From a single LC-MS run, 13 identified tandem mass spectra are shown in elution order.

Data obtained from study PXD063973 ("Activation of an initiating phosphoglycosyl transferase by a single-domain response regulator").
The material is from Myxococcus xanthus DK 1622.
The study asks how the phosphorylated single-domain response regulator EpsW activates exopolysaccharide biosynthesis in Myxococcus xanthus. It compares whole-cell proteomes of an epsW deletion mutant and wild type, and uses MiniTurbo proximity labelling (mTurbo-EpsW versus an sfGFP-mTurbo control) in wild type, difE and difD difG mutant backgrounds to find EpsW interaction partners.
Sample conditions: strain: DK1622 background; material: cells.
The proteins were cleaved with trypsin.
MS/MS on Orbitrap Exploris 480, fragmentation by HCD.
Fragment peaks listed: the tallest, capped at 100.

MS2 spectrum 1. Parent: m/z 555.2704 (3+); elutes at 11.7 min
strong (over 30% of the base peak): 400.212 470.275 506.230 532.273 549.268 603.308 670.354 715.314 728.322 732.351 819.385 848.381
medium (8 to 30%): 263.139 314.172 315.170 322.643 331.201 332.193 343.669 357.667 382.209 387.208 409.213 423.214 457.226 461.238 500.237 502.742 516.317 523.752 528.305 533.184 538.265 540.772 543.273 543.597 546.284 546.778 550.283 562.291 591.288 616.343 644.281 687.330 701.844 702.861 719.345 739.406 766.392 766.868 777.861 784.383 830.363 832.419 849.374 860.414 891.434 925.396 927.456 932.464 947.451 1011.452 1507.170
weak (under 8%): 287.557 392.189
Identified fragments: 332.193 [y3 +NAK] | 461.238 [y4 +E] | 532.273 [y5 +A] | 603.308 [y6 +A] | 732.351 [y7 +E] | 819.385 [y8 +S] | 423.214 [b7^2] | 315.170 [y3-17] | 322.643 [b5-17^2] | 715.314 [b6-17] | 357.667 [b6-18^2] | 549.268 [prec-18^3]
Proposed peptide: QQKEM[Oxidation]ALSEAAENAK, 0.90
Molecular formula: C67H114N20O27S
Bonds covered: 6 of 14
Protein match: Tetratricopeptide repeat protein (MXAN_4208, Q1D4P0)
Protein positions: 200-214

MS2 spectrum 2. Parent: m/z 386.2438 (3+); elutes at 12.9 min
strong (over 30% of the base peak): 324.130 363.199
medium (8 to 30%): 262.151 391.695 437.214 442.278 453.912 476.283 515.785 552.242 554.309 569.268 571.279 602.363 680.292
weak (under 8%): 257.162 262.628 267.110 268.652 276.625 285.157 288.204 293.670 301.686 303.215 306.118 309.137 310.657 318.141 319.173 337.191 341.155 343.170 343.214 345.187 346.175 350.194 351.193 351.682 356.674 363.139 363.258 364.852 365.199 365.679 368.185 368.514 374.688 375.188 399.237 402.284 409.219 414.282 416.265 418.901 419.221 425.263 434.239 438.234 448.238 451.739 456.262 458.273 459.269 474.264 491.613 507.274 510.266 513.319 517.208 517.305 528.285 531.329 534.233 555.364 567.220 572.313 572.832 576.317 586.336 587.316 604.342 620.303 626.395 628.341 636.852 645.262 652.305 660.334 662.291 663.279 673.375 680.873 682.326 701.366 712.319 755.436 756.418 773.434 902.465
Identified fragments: 303.215 [y2 +KR] | 402.284 [y3 +V] | 531.329 [y4 +E] | 602.363 [y5 +A] | 301.686 [y5^2] | 343.214 [b3 +RVS] | 442.278 [b4 +V] | 555.364 [b5 +I] | 626.395 [b6 +A] | 755.436 [b7 +E] | 513.319 [y4-18] | 257.162 [y4-18^2] | 414.282 [a4]
Proposed peptide: RVSVIAEVKR, 0.90
Molecular formula: C50H93N17O14
Bonds covered: 6 of 9
Protein match: Indole-3-glycerol phosphate synthase (trpC, Q1CZH5)
Protein positions: 47-56
Probable second peptide in the scan: GHEIDQLTSR (3+, m/z 385.86): 262.151 [y2] | 324.130 [b3] | 363.199 [y3] | 437.214 [b4] | 476.283 [y4] | 552.242 [b5] | 604.342 [y5]

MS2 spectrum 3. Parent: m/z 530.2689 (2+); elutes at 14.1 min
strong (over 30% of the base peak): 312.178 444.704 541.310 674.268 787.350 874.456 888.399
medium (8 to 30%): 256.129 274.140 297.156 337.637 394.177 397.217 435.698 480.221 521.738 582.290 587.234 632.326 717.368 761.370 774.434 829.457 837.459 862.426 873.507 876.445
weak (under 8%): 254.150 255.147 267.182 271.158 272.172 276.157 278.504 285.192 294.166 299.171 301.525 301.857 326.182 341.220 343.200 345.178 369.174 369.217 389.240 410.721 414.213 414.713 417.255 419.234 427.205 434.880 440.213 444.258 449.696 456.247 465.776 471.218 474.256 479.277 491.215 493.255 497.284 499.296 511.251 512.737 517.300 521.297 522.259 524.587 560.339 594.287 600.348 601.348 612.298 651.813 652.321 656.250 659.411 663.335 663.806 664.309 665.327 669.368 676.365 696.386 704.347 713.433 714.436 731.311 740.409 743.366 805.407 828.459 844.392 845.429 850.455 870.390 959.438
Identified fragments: 276.157 [y2 +EK] | 389.240 [y3 +L] | 517.300 [y5 +GA] | 632.326 [y6 +D] | 761.370 [y7 +E] | 874.456 [y8 +L] | 299.171 [b3 +GQL] | 743.366 [y7-18]
Proposed peptide: GQLEDGALEK, 0.90
Molecular formula: C44H74N12O18
Bonds covered: 6 of 9
Protein match: Adventurous gliding motility protein (MXAN_2915, Q1D897)
Protein positions: 692-701
Probable second peptide in the scan: GKVDVTVNVK (2+, m/z 529.81): 285.192 [b3] | 560.339 [y5] | 659.411 [y6] | 774.434 [y7] | 873.507 [y8]

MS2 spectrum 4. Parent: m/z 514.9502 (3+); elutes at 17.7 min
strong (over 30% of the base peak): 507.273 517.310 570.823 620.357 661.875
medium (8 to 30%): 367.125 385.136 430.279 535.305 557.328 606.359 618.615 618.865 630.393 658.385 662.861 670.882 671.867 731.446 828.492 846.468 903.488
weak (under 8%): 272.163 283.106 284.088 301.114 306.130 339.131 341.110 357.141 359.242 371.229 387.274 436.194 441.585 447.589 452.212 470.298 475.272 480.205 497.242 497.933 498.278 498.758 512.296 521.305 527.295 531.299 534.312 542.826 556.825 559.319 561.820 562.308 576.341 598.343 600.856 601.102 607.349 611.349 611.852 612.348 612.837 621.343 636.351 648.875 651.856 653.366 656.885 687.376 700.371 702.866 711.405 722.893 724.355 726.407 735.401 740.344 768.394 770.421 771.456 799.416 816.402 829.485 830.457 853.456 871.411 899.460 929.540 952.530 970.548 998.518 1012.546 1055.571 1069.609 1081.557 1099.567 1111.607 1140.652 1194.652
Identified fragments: 557.328 [y5] | 658.385 [y6 +T] | 771.456 [y7 +L] | 542.826 [y10^2 +QGK] | 607.349 [y11^2 +E] | 671.867 [y12^2 +E] | 534.312 [y10-17^2] | 598.343 [y11-18^2] | 662.861 [y12-18^2]
Proposed peptide: SIEEQGKLTPELAK, 0.90
Molecular formula: C67H115N17O24
Bonds covered: 6 of 13
Protein match: S1 RNA binding domain protein (MXAN_1391, Q1DCH5)
Protein positions: 74-87

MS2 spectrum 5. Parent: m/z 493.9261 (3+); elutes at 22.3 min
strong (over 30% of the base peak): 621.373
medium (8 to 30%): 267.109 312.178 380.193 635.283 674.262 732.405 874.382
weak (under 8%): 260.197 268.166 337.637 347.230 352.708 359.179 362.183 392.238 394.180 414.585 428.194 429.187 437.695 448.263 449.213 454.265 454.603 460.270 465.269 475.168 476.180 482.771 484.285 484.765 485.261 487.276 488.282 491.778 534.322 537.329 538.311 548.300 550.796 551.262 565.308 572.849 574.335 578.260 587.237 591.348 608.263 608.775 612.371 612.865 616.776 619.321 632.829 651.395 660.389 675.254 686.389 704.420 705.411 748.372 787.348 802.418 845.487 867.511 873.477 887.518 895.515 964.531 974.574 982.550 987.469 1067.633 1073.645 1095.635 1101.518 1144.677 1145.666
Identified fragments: 449.213 [y5] | 578.260 [y6 +E] | 635.283 [y7 +G] | 748.372 [y8 +I] | 619.321 [b5] | 732.405 [b6 +L] | 845.487 [b7 +I]
Proposed peptide: YRVEALIGEGGMGK, 0.90
Molecular formula: C64H106N18O20S
Bonds covered: 5 of 13
Probable second peptide in the scan: DMMNLSLSC[Carbamidomethyl]DHR (3+, m/z 493.54): 312.178 [y2] | 587.237 [y4] | 787.348 [y6] | 874.382 [y7] | 987.469 [y8] | 1101.518 [y9]

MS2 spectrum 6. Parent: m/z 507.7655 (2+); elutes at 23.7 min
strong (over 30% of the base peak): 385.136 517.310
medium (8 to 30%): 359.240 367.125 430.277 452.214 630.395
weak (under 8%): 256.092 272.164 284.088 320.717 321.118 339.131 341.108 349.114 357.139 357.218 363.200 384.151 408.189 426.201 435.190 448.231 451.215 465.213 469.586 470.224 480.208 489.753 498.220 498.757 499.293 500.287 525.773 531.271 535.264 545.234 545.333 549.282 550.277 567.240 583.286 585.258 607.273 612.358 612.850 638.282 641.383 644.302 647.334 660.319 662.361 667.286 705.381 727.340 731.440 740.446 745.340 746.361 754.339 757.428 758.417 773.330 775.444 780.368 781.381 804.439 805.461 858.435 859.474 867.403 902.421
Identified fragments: 359.240 [y3 +IAR] | 430.277 [y4 +A] | 517.310 [y5 +S] | 630.395 [y6 +L] | 731.440 [y7 +T] | 284.088 [b3 +[Gln->pyro-Glu]-QGD] | 385.136 [b4 +T] | 498.220 [b5 +L] | 585.258 [b6 +S] | 500.287 [y5-17] | 357.218 [y7-18^2] | 367.125 [b4-18] | 480.208 [b5-18] | 567.240 [b6-18] | 638.282 [b7-18] | 256.092 [a3] | 357.139 [a4] | 470.224 [a5] | 498.757 [prec-18^2]
Proposed peptide: [Gln->pyro-Glu]-QGDTLSAIAR, 0.99
Molecular formula: C42H71N13O16
Bonds covered: 5 of 9
Protein match: LysM domain protein (MXAN_0563, Q1DEU1)
Protein positions: 11-20
Probable second peptide in the scan: REGSDVTIITWSR (3+, m/z 507.27): 448.231 [y3] | 545.234 [b5] | 549.282 [y4] | 644.302 [b6] | 662.361 [y5] | 775.444 [y6] | 858.435 [b8]

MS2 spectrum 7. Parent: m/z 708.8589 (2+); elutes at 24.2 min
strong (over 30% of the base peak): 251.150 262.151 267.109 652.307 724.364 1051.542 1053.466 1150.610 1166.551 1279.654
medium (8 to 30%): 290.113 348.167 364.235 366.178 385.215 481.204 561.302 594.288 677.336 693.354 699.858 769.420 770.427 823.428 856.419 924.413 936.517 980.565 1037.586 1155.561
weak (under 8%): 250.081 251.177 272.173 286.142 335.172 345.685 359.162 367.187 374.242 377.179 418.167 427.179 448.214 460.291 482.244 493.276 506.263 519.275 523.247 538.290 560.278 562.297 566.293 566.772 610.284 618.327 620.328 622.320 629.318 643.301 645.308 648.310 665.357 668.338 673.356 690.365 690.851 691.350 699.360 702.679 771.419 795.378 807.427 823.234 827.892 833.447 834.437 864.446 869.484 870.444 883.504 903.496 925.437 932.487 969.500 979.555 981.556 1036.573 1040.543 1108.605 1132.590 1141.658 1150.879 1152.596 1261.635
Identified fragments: 262.151 [y2 +SR] | 377.179 [y3 +D] | 448.214 [y4 +A] | 561.302 [y5 +L] | 724.364 [y6 +Y] | 823.428 [y7 +V] | 936.517 [y8 +L] | 1051.542 [y9 +D] | 1150.610 [y10 +V] | 1279.654 [y11 +E] | 267.109 [b2 +HE] | 366.178 [b3 +V] | 481.204 [b4 +D] | 594.288 [b5 +L] | 693.354 [b6 +V] | 856.419 [b7 +Y] | 969.500 [b8 +L] | 1040.543 [b9 +A] | 1155.561 [b10 +D] | 1132.590 [y10-18] | 1261.635 [y11-18] | 348.167 [b3-18] | 566.293 [a5] | 699.858 [prec-18^2]
Proposed peptide: HEVDLVYLADSR, 0.99
Molecular formula: C62H97N17O21
Bonds covered: 10 of 11
Protein match: PCI domain-containing protein (MXAN_1622, Q1DBU9)
Protein positions: 183-194

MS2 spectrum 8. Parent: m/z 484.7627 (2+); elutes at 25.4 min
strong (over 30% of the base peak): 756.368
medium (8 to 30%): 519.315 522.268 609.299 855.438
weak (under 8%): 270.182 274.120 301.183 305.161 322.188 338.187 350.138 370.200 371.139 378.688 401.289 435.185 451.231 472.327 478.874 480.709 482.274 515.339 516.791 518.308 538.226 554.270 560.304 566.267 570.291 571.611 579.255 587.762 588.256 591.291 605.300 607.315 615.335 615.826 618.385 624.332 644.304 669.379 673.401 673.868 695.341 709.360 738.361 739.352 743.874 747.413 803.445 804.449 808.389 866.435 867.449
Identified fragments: 322.188 [y2 +FR] | 451.231 [y3 +E] | 522.268 [y4 +A] | 609.299 [y5 +S] | 756.368 [y6 +F] | 378.688 [y6^2] | 855.438 [y7 +V] | 305.161 [y2-17] | 591.291 [y5-18] | 738.361 [y6-18] | 435.185 [FSAE internal]
Proposed peptide: IVFSAEFR, 0.99
Molecular formula: C46H69N11O12
Bonds covered: 6 of 7
Protein match: Deoxyguanosinetriphosphate triphosphohydrolase (MXAN_5163, Q1D207)
Protein positions: 36-43

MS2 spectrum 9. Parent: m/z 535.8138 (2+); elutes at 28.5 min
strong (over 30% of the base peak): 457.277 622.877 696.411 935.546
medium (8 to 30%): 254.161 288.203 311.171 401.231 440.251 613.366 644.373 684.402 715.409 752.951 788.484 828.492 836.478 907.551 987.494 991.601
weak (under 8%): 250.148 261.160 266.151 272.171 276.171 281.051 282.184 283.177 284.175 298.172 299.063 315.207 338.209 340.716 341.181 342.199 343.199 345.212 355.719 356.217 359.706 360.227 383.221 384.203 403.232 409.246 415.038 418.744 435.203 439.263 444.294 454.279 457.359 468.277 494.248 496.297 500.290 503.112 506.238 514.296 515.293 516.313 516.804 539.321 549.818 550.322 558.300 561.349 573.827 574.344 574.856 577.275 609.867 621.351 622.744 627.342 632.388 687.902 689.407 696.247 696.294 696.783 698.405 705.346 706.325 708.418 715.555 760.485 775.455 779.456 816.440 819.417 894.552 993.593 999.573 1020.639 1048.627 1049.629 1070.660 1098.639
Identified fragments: 288.203 [y2 +IR] | 403.232 [y3 +D] | 516.313 [y4 +L] | 644.373 [y5 +Q] | 715.409 [y6 +A] | 828.492 [y7 +L] | 356.217 [b3 +ELL] | 250.148 [y4-17^2] | 627.342 [y5-17] | 338.209 [b3-18] | 409.246 [b4-18]
Proposed peptide: ELLAQLDIR, 0.90
Molecular formula: C47H83N13O15
Bonds covered: 6 of 8
Protein match: dTTP/UTP pyrophosphatase (MXAN_2642, Q1D912)
Protein positions: 19-27
Probable second peptide in the scan: VIFPRPPLAGVPNVK (3+, m/z 535.33): 360.227 [b3] | 457.277 [b4] | 613.366 [y6] | 684.402 [y7] | 991.601 [b9] | 1048.627 [b10]

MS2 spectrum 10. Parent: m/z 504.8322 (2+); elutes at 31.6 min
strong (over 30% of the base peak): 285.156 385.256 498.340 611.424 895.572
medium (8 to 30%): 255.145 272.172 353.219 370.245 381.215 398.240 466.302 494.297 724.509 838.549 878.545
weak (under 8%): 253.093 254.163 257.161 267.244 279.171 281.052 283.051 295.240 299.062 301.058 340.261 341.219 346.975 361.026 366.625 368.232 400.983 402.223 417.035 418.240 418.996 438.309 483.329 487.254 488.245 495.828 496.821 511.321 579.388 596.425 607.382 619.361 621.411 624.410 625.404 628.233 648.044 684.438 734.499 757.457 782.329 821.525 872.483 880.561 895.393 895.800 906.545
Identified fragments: 272.172 [y2 +PR] | 385.256 [y3 +L] | 498.340 [y4 +L] | 611.424 [y5 +L] | 724.509 [y6 +L] | 838.549 [y7 +N] | 895.572 [y8 +G] | 285.156 [b3 +IGN] | 398.240 [b4 +L] | 511.321 [b5 +L] | 624.410 [b6 +L] | 254.163 [y2-18] | 255.145 [y2-17] | 368.232 [y3-17] | 821.525 [y7-17] | 878.545 [y8-17] | 381.215 [b4-17] | 494.297 [b5-17] | 607.382 [b6-17] | 257.161 [a3] | 370.245 [a4] | 483.329 [a5] | 495.828 [prec-18^2] | 340.261 [LLL internal] | 341.219 [NLL internal]
Proposed peptide: IGNLLLLPR, 0.99
Molecular formula: C47H85N13O11
Bonds covered: 7 of 8
Protein match: DUF262 domain-containing protein (MXAN_0599, Q1DEQ6)
Protein positions: 489-497

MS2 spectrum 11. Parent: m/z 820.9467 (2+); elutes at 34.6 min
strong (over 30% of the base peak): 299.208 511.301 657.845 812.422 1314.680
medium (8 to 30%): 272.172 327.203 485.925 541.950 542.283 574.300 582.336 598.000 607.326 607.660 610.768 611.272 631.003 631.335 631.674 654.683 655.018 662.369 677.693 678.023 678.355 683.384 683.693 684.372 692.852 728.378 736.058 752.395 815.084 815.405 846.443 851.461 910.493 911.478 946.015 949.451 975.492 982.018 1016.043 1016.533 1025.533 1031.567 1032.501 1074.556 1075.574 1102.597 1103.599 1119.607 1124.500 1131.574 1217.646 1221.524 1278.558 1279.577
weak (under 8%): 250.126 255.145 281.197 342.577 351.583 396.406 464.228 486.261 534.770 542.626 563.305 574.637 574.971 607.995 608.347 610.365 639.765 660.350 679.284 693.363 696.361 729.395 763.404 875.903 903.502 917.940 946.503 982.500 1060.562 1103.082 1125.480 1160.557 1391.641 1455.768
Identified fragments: 464.228 [y3 +WMK] | 563.305 [y4 +V] | 662.369 [y5 +V] | 903.502 [y8 +AAV] | 1031.567 [y10 +GA] | 1102.597 [y11 +A] | 1217.646 [y12 +D] | 1314.680 [y13 +P] | 657.845 [y13^2] | 327.203 [b4] | 1060.562 [b13-18] | 299.208 [a4] | 812.422 [prec-17^2]
Proposed peptide: AVGVPDAGAAAVVVWMK, 0.99
Molecular formula: C75H121N19O20S
Bonds covered: 8 of 16
Protein match: Dihydroxyacetone kinase family protein (MXAN_0618, Q1DEN7)
Protein positions: 543-559

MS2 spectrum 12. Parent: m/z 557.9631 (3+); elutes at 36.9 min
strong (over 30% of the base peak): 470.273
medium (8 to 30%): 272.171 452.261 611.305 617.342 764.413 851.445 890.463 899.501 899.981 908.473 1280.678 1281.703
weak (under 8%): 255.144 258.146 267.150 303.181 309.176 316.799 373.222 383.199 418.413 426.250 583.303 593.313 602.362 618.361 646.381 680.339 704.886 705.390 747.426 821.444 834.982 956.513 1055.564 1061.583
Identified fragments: 272.171 [y2 +PR] | 373.222 [y3 +T] | 470.273 [y4 +P] | 617.342 [y5 +F] | 309.176 [y5^2] | 764.413 [y6 +F] | 851.445 [y7 +S] | 1061.583 [y9 +PL] | 383.199 [b4] | 611.305 [b6 +VE] | 821.444 [b8 +PL] | 908.473 [b9 +S] | 255.144 [y2-17] | 452.261 [y4-18] | 890.463 [b9-18] | 258.146 [a3]
Proposed peptide: LDGPVEPLSFFPTPR, 0.99
Molecular formula: C79H118N18O22
Bonds covered: 8 of 14
Protein match: Serine/threonine protein kinase (MXAN_6570, Q1CY31)
Protein positions: 386-400

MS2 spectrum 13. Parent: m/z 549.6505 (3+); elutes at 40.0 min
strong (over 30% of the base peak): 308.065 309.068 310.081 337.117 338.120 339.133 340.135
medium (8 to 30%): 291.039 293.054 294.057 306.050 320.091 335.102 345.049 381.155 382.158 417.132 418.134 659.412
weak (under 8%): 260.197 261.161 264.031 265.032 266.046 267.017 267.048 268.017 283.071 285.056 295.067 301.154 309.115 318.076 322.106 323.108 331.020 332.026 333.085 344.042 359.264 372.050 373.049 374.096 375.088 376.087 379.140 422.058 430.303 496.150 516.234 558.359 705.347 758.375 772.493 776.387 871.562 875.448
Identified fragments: 260.197 [y2 +IK] | 359.264 [y3 +V] | 430.303 [y4 +A] | 558.359 [y5 +Q] | 659.412 [y6 +T] | 772.493 [y7 +L] | 871.562 [y8 +V] | 261.161 [b2 +FL] | 705.347 [b6] | 776.387 [b7 +A] | 875.448 [b8 +V] | 758.375 [b7-18]
Proposed peptide: FLTDVEAVLTQAVIK, 0.90
Molecular formula: C76H127N17O23
Bonds covered: 9 of 14
Protein match: Uncharacterized protein (MXAN_6189, Q1CZ53)
Protein positions: 298-312